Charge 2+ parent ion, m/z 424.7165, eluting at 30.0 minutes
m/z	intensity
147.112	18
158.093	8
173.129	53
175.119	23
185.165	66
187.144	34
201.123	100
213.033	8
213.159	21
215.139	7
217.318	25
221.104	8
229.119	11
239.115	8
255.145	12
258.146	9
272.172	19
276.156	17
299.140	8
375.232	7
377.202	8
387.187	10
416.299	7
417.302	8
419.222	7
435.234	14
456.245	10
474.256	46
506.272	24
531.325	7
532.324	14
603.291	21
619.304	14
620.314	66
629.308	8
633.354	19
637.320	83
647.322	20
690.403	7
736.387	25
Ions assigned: 175.119: y1, 272.172: y2, 435.234: y3, 506.272: y4, 620.314: y5, 229.119: b2, 158.093: y1-NH3, 255.145: y2-NH3, 603.291: y5-NH3, 201.123: a2
Putative peptide: DLNAYPR
Confidence in the match: 0.99
Alternatives: none in contention
Chemical formula: C37H57N11O12
Calculated monoisotopic mass: 847.4188 Da
Mass error: -0.4 ppm
Explained intensity: 34%
Cleavages seen: 5 of 6
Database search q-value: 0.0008
Source protein: Methylosome subunit pICln (CLNS1A, Q1LZ90)
Position in protein: 69-75
Species: Bos taurus
Order not fixed by the main ion series: D1-L2
Apparently also in the isolation window: IVYPTEK [z=2] - 147.112: y1, 213.159: b2, 276.156: y2, 377.202: y3, 474.256: y4, 637.320: y5, 736.387: y6

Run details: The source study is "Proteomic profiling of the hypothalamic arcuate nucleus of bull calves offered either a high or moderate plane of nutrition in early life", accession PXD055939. The sample was prepared from Bos taurus. Peptides were generated by digestion with trypsin. The instrument was Q Exactive HF, and the fragmentation method was HCD.